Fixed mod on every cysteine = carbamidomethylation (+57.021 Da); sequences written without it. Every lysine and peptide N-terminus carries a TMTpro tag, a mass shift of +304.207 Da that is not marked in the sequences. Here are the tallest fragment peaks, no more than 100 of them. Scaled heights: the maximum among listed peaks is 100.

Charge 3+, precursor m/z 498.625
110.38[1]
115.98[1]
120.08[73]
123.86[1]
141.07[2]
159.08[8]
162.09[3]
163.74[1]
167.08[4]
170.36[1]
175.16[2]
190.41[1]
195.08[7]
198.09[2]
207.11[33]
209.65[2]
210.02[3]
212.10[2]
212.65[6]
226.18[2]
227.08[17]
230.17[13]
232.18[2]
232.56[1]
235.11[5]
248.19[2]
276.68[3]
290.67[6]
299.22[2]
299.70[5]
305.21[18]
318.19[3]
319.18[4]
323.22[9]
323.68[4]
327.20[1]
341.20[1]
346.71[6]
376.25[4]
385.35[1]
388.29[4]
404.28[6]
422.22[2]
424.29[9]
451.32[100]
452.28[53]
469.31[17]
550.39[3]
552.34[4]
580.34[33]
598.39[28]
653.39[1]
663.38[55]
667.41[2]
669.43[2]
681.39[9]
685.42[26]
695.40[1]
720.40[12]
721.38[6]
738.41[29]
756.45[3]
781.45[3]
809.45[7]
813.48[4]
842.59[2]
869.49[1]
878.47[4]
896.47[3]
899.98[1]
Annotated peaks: {"120.08": "imm(F)", "141.07": "TG-H2O internal", "159.08": "TG internal", "207.11": "SF-CO internal", "235.11": "SF internal", "299.70": "y2 2+", "305.21": "tag ion", "424.29": "a1", "451.32": "y1", "452.28": "b1", "552.34": "a2", "580.34": "b2", "598.39": "y2", "653.39": "a3", "663.38": "b3-H2O", "667.41": "y3-H2O", "681.39": "b3", "685.42": "y3", "720.40": "b4-H2O", "721.38": "b4-NH3", "738.41": "b4", "756.45": "y4", "781.45": "a5", "809.45": "b5", "813.48": "y5", "878.47": "b6-H2O", "896.47": "b6"}
Best hit: FQTGASFK (almost certain)
Modifications: only the fixed ones | Formula: C57[13C]14H110N12[15N]4O18 | Calculated monoisotopic mass: 1492.8535 Da | Intensity explained: 77% | Bonds covered: 7 of 7 | Protein: Isoform XA of Plasma membrane calcium-transporting ATPase 4 (Atp2b4, Q64542-2) | Stretches of unproven order: none

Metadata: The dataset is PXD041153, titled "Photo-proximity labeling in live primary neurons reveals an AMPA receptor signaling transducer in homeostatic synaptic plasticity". Source organism: Rattus norvegicus. Conditions of this sample: material: primary neurons. The digestion used trypsin. Acquisition instrument: Orbitrap Exploris 480. These are deconvoluted peaks, so an ion of higher charge, the precursor included, can appear at its 1+ m/z.